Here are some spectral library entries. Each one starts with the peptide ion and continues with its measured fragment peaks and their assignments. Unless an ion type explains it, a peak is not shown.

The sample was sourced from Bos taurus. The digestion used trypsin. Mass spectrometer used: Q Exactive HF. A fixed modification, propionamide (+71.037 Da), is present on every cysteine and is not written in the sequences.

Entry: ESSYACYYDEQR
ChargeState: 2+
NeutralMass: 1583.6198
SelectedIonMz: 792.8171
data:
  - [136.08, 50, "Y immonium"]
  - [175.12, 13, "y1"]
  - [189.09, 6, "a2"]
  - [199.07, 9, "b2-H2O"]
  - [217.08, 6, "b2"]
  - [223.11, 15, "int(SY-CO)"]
  - [246.09, 4, "int(AC)"]
  - [251.10, 9, "int(SY)"]
  - [286.10, 26, "b3-H2O"]
  - [303.18, 19, "y2"]
  - [304.12, 6, "b3"]
  - [432.22, 23, "y3"]
  - [449.17, 23, "b4-H2O"]
  - [520.20, 16, "b5-H2O"]
  - [524.21, 4, "y7^2+"]
  - [547.25, 24, "y4"]
  - [710.31, 48, "y5"]
  - [873.37, 70, "y6"]
  - [1047.42, 100, "y7"]
  - [1118.46, 73, "y8"]
  - [1281.51, 11, "y9"]
Est. probability: 99%

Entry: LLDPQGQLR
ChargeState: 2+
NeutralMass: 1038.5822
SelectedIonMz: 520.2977
data:
  - [84.04, 10, "Q-NH3 immonium"]
  - [86.10, 100, "L/I immonium"]
  - [101.07, 16, "Q immonium"]
  - [175.12, 16, "y1"]
  - [199.18, 33, "a2"]
  - [201.12, 3, "int(LD-CO)"]
  - [226.12, 4, "int(PQ)"]
  - [227.18, 11, "b2"]
  - [229.12, 3, "int(LD)"]
  - [288.20, 3, "y2"]
  - [342.20, 7, "b3"]
  - [349.70, 27, "y6^2+"]
  - [473.28, 11, "y4"]
  - [601.34, 3, "y5"]
  - [624.33, 3, "b6"]
  - [698.39, 39, "y6"]
  - [813.42, 16, "y7"]
Est. probability: 99%

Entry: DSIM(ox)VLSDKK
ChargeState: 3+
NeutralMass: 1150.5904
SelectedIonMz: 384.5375
data:
  - [84.08, 22, "K-NH3 immonium"]
  - [86.10, 100, "L/I immonium"]
  - [88.04, 32, "a1"]
  - [129.10, 37, "y1-H2O"]
  - [129.59, 6, "y2-NH3^2+"]
  - [130.09, 12, "y1-NH3"]
  - [147.11, 24, "y1"]
  - [175.07, 25, "a2"]
  - [203.07, 10, "b2"]
  - [275.21, 22, "y2"]
  - [316.15, 9, "b3"]
  - [331.16, 7, "int(SDK)"]
  - [360.20, 6, "int(IM(ox)V)"]
  - [418.73, 18, "y7^2+"]
  - [463.19, 8, "b4"]
  - [477.27, 23, "y4"]
  - [590.35, 16, "y5"]
  - [689.42, 11, "y6"]
Est. probability: 99%